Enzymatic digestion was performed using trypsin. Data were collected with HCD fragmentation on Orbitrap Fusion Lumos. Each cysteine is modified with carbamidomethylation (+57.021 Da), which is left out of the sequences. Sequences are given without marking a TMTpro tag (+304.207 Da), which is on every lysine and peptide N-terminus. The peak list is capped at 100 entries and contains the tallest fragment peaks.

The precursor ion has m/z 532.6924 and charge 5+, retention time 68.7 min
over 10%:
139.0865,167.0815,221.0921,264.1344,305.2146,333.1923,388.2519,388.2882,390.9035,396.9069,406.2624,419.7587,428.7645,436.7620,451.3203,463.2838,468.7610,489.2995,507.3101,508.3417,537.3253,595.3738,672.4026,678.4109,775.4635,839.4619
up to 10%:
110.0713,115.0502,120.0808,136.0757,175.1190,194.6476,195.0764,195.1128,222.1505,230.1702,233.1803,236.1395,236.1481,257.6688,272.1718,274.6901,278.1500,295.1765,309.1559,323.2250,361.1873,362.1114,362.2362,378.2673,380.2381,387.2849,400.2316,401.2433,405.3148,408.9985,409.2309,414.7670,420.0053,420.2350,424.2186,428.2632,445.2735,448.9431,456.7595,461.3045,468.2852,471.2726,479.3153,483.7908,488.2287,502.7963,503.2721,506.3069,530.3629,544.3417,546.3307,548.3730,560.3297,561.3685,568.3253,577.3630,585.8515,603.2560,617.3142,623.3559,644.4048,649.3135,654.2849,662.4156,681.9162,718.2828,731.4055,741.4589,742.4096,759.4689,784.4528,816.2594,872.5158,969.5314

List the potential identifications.
TTPPTQKPPS(+79.97)PPM(+15.99)SGK
Est. probability: 98%

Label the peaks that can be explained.
y1 at 451.32, y2 at 508.34, y3 at 595.37, y4 at 742.41, y5 at 839.46, y5++ at 420.24, y6++ at 468.76, y9++ at 649.31, b1 at 406.26, b2 at 507.31, b7++ at 681.92, y3-H2O at 577.36, y4-CH4SO at 678.41, y5-CH4SO at 775.46, y6-CH4SO at 872.52, y6-CH4SO++ at 436.76, y7-H3PO4++ at 503.27, y9-CH4SO++ at 617.31, b2-H2O at 489.30, b5-H2O at 784.45, a1 at 378.27, a2 at 479.32, internal PPS(+79.97) at 362.11, internal PPTQ at 424.22, internal TQK-H2O at 644.40, internal TQK at 662.42, internal PTQK at 759.47, cleaved tag at 305.21

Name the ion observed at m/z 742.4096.
The peak at m/z 742.4096 is assigned to y4, which represents the last 4 residues (MSGK), charge 1+.

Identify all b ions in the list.
b1, b2 and b7.

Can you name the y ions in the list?
y1, y2, y3, y4, y5, y6 and y9.

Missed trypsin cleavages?
No.